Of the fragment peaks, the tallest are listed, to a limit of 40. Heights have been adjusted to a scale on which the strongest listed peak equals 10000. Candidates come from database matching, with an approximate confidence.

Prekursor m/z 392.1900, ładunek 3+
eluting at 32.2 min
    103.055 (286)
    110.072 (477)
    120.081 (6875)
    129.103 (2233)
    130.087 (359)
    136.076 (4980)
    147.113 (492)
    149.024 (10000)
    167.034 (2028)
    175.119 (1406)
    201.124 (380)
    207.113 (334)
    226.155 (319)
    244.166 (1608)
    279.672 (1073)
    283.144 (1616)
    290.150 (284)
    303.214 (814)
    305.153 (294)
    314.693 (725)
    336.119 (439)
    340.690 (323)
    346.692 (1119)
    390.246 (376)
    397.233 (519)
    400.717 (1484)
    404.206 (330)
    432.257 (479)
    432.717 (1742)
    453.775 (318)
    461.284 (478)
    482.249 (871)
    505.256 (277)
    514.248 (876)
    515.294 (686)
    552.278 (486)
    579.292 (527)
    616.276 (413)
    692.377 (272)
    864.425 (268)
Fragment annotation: 175.119 [y1 +R], 303.214 [y2 +K], 432.257 [y3 +E], 579.292 [y4 +M(ox)], 290.150 [y4²⁺], 692.377 [y5 +L], 346.692 [y5²⁺], 404.206 [y6²⁺ +D], 864.425 [y7 +G], 432.717 [y7²⁺], 514.248 [y8²⁺ +Y], 515.294 [y4-CH4SO], 314.693 [y5-CH4SO²⁺], 400.717 [y7-CH4SO²⁺], 482.249 [y8-CH4SO²⁺], 283.144 [a2], 336.119 [internal YGD], 120.081 [F immonium], 136.076 [Y immonium]
Assignment: FYGDLM(ox)EKR (confidence 0.99)
Modified residues: oxidation on M6; Chemical formula: C52H79N13O16S; Precursor error: -0.6 ppm; Neutral mass: 1173.548 Da; Order taken from the database: none

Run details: Sample source (organism): Homo sapiens. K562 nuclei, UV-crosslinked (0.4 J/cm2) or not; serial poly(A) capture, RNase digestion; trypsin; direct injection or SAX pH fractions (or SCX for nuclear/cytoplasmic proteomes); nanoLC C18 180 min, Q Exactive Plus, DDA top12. Sample details: strain: K562; material: nuclear fraction; extract: total protein; method: nanoLC-MS/MS Q Exactive Plus, data-dependent. Protein cleavage by trypsin. Fragmentation used: HCD.